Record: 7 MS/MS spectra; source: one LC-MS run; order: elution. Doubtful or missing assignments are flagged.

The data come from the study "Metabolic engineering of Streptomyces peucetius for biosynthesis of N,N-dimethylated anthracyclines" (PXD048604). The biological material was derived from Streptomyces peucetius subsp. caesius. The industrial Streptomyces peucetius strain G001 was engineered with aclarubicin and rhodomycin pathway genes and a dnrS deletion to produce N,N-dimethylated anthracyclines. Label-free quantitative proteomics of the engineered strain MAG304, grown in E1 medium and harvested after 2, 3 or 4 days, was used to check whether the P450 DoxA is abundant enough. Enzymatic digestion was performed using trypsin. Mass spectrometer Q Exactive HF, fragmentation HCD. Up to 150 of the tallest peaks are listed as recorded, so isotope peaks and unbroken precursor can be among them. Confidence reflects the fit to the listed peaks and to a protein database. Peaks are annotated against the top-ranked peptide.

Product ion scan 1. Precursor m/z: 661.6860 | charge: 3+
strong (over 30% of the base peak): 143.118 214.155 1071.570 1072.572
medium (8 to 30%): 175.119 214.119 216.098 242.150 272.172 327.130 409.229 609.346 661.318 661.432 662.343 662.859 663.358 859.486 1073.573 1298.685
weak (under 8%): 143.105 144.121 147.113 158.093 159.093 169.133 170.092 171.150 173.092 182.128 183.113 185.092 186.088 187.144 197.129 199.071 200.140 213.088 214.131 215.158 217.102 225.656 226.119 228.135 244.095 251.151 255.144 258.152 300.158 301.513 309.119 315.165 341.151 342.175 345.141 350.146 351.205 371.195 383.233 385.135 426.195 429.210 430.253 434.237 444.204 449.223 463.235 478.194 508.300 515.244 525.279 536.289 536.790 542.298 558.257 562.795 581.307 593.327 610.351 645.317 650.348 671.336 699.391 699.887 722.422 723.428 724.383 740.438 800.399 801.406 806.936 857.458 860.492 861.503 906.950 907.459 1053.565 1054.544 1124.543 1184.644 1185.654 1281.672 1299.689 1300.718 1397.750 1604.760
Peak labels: 143.118: a1, 144.121: a1 isotope, 158.093: y1-NH3, 175.119: y1, 185.092: internal PD-CO, 200.140: internal QV-CO, 213.088: internal PD, 214.119: internal VN, 214.155: a2, 215.158: a2 isotope, 216.098: internal SQ, 217.102: internal SQ isotope, 228.135: internal QV, 242.150: b2, 251.151: internal HI, 255.144: y2-NH3, 272.172: y2, 315.165: internal SQV, 327.130: internal ESQ-H2O, 342.175: internal QVN, 345.141: internal ESQ, 350.146: internal PDH, 371.195: b3, 409.229: y3, 429.210: internal SQVN, 430.253: y7++, 508.300: y4, 536.289: y9++, 536.790: y9++ isotope, 581.307: y15+++, 609.346: y5, 610.351: y5 isotope, 699.391: y12++, 699.887: y12++ isotope, 722.422: y6, 723.428: y6 isotope, 806.936: y14++, 859.486: y7, 860.492: y7 isotope, 861.503: y7 2nd isotope, 1053.565: y9-H2O, 1054.544: y9-NH3, 1071.570: y9, 1072.572: y9 isotope, 1073.573: y9 2nd isotope, 1124.543: b10, 1184.644: y10, 1185.654: y10 isotope, 1281.672: y11-NH3, 1298.685: y11, 1299.689: y11 isotope, 1397.750: y12
Possible sequences:
1. [Carbamidomethyl]-IAESQVNIPDHITVHPR 70%

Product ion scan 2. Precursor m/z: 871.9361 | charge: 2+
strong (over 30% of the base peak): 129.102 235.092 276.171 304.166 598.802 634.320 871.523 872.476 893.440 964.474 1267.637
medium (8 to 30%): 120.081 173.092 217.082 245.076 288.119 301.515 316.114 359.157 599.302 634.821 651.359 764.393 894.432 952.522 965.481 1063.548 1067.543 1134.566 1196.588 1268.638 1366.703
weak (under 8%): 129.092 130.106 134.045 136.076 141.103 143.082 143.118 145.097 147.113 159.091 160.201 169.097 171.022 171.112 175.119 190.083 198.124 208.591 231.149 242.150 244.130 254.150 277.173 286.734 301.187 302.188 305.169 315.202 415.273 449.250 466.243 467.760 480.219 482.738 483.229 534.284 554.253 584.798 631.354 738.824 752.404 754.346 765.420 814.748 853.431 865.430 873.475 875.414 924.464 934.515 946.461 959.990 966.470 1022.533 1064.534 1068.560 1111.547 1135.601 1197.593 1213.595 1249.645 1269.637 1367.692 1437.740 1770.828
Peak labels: 120.081: imm F, 129.102: a1, 130.106: a1 isotope, 134.045: y1, 143.082: internal AA, 143.118: internal AV-CO, 145.097: internal AT-CO, 171.112: internal AV, 173.092: internal AT, 217.082: y2-H2O, 235.092: y2, 242.150: internal AVA, 244.130: internal AAT, 245.076: internal DE, 276.171: a2, 277.173: a2 isotope, 288.119: y3-H2O, 304.166: b2, 305.169: b2 isotope, 316.114: internal DEA, 359.157: y4-H2O, 449.250: internal PIHT, 467.760: b8-H2O++, 534.284: b9++, 598.802: b10++, 599.302: b10++ isotope, 634.320: b11++, 634.821: b11++ isotope, 651.359: b5, 752.404: b6, 934.515: b8-H2O, 952.522: b8, 1067.543: b9, 1196.588: b10, 1197.593: b10 isotope, 1267.637: b11, 1268.638: b11 isotope, 1269.637: b11 2nd isotope, 1366.703: b12, 1437.740: b13
Possible sequences:
1. [Carbamidomethyl]-VFPIHTTVDEAVAATD 75%

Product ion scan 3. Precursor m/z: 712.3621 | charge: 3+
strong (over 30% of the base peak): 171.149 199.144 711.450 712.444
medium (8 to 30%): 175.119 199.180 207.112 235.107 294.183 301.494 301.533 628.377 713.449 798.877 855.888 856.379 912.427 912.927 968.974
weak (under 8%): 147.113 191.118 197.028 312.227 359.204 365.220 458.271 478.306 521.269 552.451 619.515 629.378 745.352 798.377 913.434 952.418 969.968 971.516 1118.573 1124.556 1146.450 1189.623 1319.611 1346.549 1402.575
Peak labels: 147.113: y1, 171.149: a2, 199.144: b2, 294.183: y2, 312.227: b3, 365.220: y3, 478.306: y4, 798.377: y14++, 798.877: y14++ isotope, 855.888: y15++, 912.427: y16++, 912.927: y16++ isotope, 913.434: y16++ 2nd isotope, 968.974: y17++, 1124.556: y10
Possible sequences:
1. VVLLDGGYH[Carbamidomethyl]EVDSSELAFK 65%

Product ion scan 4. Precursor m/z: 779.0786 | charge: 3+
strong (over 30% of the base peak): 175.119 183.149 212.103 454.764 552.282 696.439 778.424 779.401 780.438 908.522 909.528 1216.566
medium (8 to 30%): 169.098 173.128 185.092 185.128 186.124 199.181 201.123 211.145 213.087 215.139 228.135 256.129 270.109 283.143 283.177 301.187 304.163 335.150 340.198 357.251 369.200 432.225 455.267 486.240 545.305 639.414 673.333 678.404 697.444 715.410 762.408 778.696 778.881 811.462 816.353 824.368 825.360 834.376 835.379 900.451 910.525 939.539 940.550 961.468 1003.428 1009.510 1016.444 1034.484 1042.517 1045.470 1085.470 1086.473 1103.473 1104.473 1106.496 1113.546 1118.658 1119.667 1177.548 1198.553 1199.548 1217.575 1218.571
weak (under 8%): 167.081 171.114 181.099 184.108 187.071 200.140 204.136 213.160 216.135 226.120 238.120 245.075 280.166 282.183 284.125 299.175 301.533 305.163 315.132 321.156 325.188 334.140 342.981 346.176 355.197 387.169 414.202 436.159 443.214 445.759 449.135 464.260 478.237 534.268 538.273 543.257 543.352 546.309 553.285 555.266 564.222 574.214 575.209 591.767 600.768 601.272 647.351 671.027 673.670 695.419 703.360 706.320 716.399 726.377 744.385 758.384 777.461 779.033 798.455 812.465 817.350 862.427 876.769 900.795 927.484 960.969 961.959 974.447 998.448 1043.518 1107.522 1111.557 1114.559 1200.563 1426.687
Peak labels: 173.128: a2, 201.123: b2, 212.103: internal GPG, 270.109: internal PDG, 283.177: internal PGK, 340.198: internal GPGK, 346.176: b3-H2O, 357.251: y3, 445.759: y9-H2O++, 454.764: y9++, 455.267: y9++ isotope, 639.414: y6, 696.439: y7, 697.444: y7 isotope, 811.462: y8, 812.465: y8 isotope, 816.353: b7, 817.350: b7 isotope, 908.522: y9, 909.528: y9 isotope, 910.525: y9 2nd isotope, 1085.470: b9-H2O, 1086.473: b9-H2O isotope, 1103.473: b9, 1104.473: b9 isotope, 1118.658: y11, 1119.667: y11 isotope, 1198.553: b10-H2O, 1199.548: b10-H2O isotope, 1216.566: b10, 1217.575: b10 isotope, 1218.571: b10 2nd isotope, 1426.687: b12
Possible sequences:
1. LSYEGEHWTLPLPDGPGKPIK picked at isotope +1 90%

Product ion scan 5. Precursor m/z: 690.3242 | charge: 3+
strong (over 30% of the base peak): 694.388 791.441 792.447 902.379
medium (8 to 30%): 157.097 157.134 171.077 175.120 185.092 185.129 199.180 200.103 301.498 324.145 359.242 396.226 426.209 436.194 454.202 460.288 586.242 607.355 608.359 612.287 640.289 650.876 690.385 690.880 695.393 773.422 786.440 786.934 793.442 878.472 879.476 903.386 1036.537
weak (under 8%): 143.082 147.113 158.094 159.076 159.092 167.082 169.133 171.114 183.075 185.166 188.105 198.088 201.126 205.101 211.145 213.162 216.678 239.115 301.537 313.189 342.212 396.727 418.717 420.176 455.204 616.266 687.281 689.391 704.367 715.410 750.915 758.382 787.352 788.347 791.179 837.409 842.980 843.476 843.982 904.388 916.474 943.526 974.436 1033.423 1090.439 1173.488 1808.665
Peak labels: 157.097: internal SP-CO, 157.134: internal AI-CO, 158.094: y1-NH3, 159.076: internal GT, 159.092: imm W, 167.082: internal SP-H2O, 175.120: y1, 185.092: internal SP, 185.129: internal AI, 188.105: a2, 198.088: b2-H2O, 239.115: internal TH, 324.145: internal HW, 342.212: y3-NH3, 359.242: y3, 396.226: y7++, 396.727: y7++ isotope, 426.209: a4, 436.194: b4-H2O, 454.202: b4, 455.204: b4 isotope, 460.288: y4, 586.242: internal HWFD, 607.355: y5, 608.359: y5 isotope, 612.287: a5, 640.289: b5, 694.388: y6, 695.393: y6 isotope, 773.422: y7-H2O, 787.352: b6, 791.441: y7, 792.447: y7 isotope, 878.472: y8, 879.476: y8 isotope, 902.379: b7, 903.386: b7 isotope, 904.388: b7 2nd isotope, 1033.423: b8, 1036.537: y10, 1090.439: b9, 1173.488: b10-H2O
Possible sequences:
1. [Carbamidomethyl]-GTTHWFDMGTSPSFTAIR 55%
2. GTTH[Carbamidomethyl]WFDMGTSPSFTAIR 15%
Same sequence; the site is what is uncertain.

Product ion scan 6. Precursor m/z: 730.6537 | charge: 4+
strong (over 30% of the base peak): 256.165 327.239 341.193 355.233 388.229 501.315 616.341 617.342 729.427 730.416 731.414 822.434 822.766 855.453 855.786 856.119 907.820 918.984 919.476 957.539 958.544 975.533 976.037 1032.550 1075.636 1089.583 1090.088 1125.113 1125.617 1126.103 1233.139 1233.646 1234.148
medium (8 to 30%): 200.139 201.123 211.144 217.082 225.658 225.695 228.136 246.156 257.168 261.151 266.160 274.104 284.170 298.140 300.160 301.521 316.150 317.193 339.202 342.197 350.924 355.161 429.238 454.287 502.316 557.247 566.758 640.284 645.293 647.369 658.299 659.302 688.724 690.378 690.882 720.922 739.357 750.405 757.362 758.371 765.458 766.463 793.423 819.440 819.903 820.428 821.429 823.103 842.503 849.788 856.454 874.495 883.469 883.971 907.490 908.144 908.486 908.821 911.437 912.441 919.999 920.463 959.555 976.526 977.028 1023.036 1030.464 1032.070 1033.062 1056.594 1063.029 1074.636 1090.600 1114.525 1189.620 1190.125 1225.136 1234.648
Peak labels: 256.165: b3, 257.168: b3 isotope, 266.160: y2-H2O, 284.170: y2, 298.140: internal VSE-H2O, 316.150: internal VSE, 327.239: a4, 341.193: y3, 342.197: y3 isotope, 355.233: b4, 690.378: y12++, 690.882: y12++ isotope, 750.405: y20+++, 765.458: y7, 766.463: y7 isotope, 793.423: y21+++, 819.440: y14++, 822.434: b23+++, 822.766: b23+++ isotope, 823.103: b23+++ 2nd isotope, 855.453: y23+++, 855.786: y23+++ isotope, 856.119: y23+++ 2nd isotope, 856.454: y23+++ 3rd isotope, 883.469: y15++, 883.971: y15++ isotope, 907.490: y25+++, 907.820: y25+++ isotope, 918.984: y16++, 975.533: y17++, 976.037: y17++ isotope, 1032.070: y18++, 1089.583: y19++, 1090.088: y19++ isotope, 1125.113: y20++, 1125.617: y20++ isotope, 1189.620: y21++, 1190.125: y21++ isotope, 1233.139: b23++, 1233.646: b23++ isotope, 1234.148: b23++ 2nd isotope, 1234.648: b23++ 3rd isotope
Possible sequences:
1. VVGVVSEADLLAKEELRDTEPTLIGHK picked at isotope +1 99%

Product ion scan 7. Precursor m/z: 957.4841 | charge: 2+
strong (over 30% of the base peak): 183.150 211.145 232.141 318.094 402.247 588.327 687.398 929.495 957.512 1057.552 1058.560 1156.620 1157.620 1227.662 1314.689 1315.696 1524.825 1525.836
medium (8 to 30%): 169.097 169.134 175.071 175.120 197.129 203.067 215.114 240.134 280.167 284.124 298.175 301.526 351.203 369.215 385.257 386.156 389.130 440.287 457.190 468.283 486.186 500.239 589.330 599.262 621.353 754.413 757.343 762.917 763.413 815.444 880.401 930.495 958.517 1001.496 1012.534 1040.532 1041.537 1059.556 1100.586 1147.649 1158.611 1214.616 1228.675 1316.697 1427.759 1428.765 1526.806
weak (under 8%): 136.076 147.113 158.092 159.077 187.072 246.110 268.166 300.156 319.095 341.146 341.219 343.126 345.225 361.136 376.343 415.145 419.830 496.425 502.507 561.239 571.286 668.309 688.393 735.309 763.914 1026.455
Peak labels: 158.092: y1-NH3, 159.077: internal SA, 169.097: internal AP, 175.071: a2, 175.120: y1, 183.150: internal PL-CO, 187.072: internal DA, 203.067: b2, 211.145: internal PL, 215.114: y2-NH3, 232.141: y2, 280.167: internal PLS-H2O, 284.124: internal DAP, 298.175: internal PLS, 318.094: b3, 319.095: b3 isotope, 345.225: y3, 361.136: a4, 369.215: internal APLS, 389.130: b4, 402.247: y4, 468.283: internal PLSAV, 486.186: b5, 588.327: y5, 589.330: y5 isotope, 599.262: b6, 687.398: y6, 754.413: y14-NH3++, 757.343: b8, 762.917: y14++, 763.413: y14++ isotope, 763.914: y14++ 2nd isotope, 815.444: y7, 929.495: y8, 930.495: y8 isotope, 1040.532: y9-NH3, 1041.537: y9-NH3 isotope, 1057.552: y9, 1058.560: y9 isotope, 1059.556: y9 2nd isotope, 1156.620: y10, 1157.620: y10 isotope, 1227.662: y11, 1228.675: y11 isotope, 1314.689: y12, 1315.696: y12 isotope, 1316.697: y12 2nd isotope, 1427.759: y13, 1428.765: y13 isotope, 1524.825: y14, 1525.836: y14 isotope
Possible sequences:
1. SDDAPLSAVQNQVWGLGR picked at isotope +1 99%